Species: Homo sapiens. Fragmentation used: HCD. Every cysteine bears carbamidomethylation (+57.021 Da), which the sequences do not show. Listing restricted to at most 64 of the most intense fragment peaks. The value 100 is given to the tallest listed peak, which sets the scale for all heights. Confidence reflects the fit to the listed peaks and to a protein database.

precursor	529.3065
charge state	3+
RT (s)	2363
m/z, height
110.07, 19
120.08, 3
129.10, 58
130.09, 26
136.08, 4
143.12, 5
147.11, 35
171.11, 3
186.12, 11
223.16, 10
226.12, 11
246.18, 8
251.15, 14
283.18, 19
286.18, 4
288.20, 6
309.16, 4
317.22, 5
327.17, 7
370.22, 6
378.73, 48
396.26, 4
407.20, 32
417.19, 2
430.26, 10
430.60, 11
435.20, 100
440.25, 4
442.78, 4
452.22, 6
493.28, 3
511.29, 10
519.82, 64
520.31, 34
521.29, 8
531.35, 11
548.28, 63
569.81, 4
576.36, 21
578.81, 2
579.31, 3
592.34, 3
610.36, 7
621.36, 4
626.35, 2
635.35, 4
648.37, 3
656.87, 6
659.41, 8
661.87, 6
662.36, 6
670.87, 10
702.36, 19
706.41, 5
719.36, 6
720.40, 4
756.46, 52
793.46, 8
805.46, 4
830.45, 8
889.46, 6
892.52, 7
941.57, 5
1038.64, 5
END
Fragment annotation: y1+ +K 147.11; y2+ +V 246.18; y3+ +A 317.22; y5+ +TL 531.35; y6+ +Q 659.41; y7+ +P 756.46; y7++ 378.73; y8++ +K 442.78; y9+ +G 941.57; y10+ +P 1038.64; y10++ 519.82; y11++ +L 576.36; b4+ 435.20; b5+ +L 548.28; b7+ +PG 702.36; b8+ +K 830.45; b11++ +PQT 578.81; b12++ +L 635.35; b13++ +A 670.87; b14++ +V 720.40; y1-H2O+ 129.10; y1-NH3+ 130.09; y7-NH3++ 370.22; b4-H2O+ 417.19; b11-H2O++ 569.81; b12-H2O++ 626.35; b13-H2O++ 661.87; b13-NH3++ 662.36; a4+ 407.20; p++ 793.46; internal-AV-CO 143.12; internal-AV 171.11; internal-GK 186.12; internal-HL-CO 223.16; internal-PQ 226.12; internal-HL 251.15; internal-PGK 283.18; internal-TLA 286.18; internal-PQT-H2O 309.16; internal-PQT 327.17; internal-LPGK 396.26; internal-PQTL 440.25; internal-PQTLA 511.29; internal-PQTLAV 610.36; imm. H 110.07
First choice: (pyro)-QSVHLPGKPQTLAVK, 99%
Modifications: cyclisation to pyroglutamate on the N-terminus
Chemical formula: C72H120N20O20
Monoisotopic mass: 1584.8988 Da
Precursor error: -0.7 ppm
Explained intensity: 85%
Cleavages seen: 11 of 14
Neutral mass: 1584.898 Da